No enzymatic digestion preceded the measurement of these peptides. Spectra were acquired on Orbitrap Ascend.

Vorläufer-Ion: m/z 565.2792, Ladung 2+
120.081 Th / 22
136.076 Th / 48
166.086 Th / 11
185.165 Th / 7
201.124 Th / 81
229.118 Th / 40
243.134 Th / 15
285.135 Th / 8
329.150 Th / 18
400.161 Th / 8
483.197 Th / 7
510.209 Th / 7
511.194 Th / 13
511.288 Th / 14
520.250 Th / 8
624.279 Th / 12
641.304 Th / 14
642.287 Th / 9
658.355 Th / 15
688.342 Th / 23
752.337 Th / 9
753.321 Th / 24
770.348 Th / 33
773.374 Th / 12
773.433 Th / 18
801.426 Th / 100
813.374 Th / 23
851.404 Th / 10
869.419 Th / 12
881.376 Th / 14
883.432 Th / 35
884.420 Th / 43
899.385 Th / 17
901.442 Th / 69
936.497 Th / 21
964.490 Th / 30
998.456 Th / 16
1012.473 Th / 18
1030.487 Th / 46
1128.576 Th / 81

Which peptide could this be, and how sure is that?
1) VEQDFHLEI	99%

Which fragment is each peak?
201.124  a2
901.442  y7
1030.487  y8
884.420  y7-NH3
229.118  b2
883.432  y7-H2O
120.081  imm. F
1012.473  y8-H2O
998.456  b8
658.355  y5
243.134  y2-H2O
511.288  y4
869.419  b7
851.404  b7-H2O
400.161  int(DFH)
285.135  int(FH)